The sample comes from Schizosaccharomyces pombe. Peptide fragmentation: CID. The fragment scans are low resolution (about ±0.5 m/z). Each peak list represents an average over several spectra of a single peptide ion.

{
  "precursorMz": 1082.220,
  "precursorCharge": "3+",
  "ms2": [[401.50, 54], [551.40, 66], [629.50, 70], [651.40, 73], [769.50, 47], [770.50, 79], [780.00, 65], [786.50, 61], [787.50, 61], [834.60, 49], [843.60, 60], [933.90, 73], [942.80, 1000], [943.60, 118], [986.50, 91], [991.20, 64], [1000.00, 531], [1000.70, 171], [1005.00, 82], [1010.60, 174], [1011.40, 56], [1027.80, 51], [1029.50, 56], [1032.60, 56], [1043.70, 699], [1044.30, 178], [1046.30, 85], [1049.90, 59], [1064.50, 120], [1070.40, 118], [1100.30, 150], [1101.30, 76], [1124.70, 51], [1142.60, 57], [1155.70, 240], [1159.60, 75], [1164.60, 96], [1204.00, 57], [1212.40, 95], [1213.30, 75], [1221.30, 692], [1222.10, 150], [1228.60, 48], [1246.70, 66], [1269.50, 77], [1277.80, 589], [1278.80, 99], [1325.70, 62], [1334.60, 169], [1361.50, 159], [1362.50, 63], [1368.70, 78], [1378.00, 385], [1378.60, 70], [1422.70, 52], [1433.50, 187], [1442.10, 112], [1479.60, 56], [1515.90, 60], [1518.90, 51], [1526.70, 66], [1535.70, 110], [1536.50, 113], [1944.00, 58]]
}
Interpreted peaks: 401.50: y3; 629.50: y5; 986.50: y8; 551.40: y9(2+); 651.40: y11(2+); 843.60: y14(2+); 942.80: y16(2+); 1000.00: y17(2+); 1043.70: y18(2+); 1100.30: y19(2+); 1221.30: y21(2+); 1277.80: y22(2+); 1334.60: y23(2+); 1378.00: y24(2+); 1442.10: y25(2+); 1010.60: y26(3+); 1046.30: b9; 1159.60: b10; 1246.70: b11; 1361.50: b12; 1944.00: b17; 1422.70: b25(2+); 1535.70: b27(2+); 834.60: y14-H2O(2+); 991.20: y17-H2O(2+); 1212.40: y21-H2O(2+); 1368.70: y24-H2O(2+); 786.50: b7-H2O; 787.50: b7-NH3; 1029.50: b9-NH3; 1142.60: b10-NH3; 1228.60: b11-H2O; 1362.50: b12 isotope
Peptide call: NTFQSLLNQLSDPTQQQSIDKNDLDLLR 99%
PTMs: none | Molecular formula: C138H226N40O50 | Matched intensity: 68% | Cleavages seen: 17 of 27